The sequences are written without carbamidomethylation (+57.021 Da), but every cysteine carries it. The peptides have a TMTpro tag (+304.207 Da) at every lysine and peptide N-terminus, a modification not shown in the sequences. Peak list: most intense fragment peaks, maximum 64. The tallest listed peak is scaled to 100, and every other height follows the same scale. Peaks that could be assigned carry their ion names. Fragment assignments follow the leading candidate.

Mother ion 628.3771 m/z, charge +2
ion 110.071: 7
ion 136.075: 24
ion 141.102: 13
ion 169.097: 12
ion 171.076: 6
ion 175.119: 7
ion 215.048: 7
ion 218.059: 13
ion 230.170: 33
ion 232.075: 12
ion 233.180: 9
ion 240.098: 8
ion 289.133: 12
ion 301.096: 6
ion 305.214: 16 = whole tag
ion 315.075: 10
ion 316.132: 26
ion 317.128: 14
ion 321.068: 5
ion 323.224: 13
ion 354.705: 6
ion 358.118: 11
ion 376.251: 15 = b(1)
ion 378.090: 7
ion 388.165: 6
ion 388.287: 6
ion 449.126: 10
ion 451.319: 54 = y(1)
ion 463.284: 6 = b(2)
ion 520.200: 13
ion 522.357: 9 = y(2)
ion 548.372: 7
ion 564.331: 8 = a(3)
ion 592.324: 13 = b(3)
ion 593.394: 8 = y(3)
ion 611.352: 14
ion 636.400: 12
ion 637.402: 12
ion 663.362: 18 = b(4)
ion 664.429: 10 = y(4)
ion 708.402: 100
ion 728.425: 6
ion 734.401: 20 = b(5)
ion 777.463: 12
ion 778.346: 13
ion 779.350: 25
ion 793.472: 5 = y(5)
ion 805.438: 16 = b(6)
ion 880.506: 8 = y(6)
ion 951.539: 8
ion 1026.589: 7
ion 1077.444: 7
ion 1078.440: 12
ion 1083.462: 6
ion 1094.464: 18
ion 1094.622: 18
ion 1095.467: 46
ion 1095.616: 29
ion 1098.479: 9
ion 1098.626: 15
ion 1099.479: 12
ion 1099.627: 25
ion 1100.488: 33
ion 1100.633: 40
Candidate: ASEAAAK (confidence 99%)
Elemental formula: C42[13C]14H96N10[15N]4O17
Calculated monoisotopic mass: 1254.7429 Da
Mass error: -2.6 ppm
Intensity explained: 21%
Bond coverage: 6 of 6
Source protein: AP2-associated protein kinase 1 (AAK1, Q2M2I8)
Observed mass: 1254.740 Da
Order not fixed by the main ion series: none

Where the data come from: In terms of species, the sample is from Homo sapiens. The proteins underwent trypsin digestion. Fragment spectra were generated by HCD and measured on Orbitrap Exploris 480.